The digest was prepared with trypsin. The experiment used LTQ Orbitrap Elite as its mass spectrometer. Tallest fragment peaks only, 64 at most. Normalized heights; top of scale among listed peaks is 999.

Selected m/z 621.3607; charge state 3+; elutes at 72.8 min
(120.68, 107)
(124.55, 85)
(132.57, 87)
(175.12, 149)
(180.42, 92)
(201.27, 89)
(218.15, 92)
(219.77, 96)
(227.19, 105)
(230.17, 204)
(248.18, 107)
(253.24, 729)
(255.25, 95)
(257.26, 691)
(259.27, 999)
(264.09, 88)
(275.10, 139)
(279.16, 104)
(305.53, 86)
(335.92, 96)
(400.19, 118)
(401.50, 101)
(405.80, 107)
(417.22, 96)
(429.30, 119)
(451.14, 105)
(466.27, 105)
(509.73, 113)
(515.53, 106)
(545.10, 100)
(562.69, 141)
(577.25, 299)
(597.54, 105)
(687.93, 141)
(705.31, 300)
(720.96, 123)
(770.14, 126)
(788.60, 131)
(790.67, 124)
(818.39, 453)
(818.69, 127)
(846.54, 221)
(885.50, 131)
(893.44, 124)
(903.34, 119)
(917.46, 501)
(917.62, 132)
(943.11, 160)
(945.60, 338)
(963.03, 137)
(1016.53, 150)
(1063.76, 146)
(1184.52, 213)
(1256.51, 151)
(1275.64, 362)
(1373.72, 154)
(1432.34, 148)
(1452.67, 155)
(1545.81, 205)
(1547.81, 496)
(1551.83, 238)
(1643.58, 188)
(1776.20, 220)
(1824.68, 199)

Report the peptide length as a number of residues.
Residues: 13.

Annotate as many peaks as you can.
y1+ +R 175.12, y4+ +AGN 417.22, y5+ +C(+57.02) 577.25, y6+ +Q 705.31, y7+ +L 818.39, y8+ +V 917.46, y9+ +V 1016.53, y12+ +STA 1275.64, b4+ 846.54, y4-NH3+ 400.19, tag ion 230.17

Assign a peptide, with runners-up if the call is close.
{"(+229.16)-K(+229.16)STAVVLQC(+57.02)AGNR": "near certain"}

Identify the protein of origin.
Sulfite oxidase (MGAL_10B073929, A0A8B6CNQ4), residues 294 to 306.

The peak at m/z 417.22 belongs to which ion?
Ion: y4+. m/z: 417.22. Corresponds to the last 4 residues (AGNR), charge 1+.

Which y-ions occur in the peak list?
y1, y4, y5, y6, y7, y8, y9 and y12.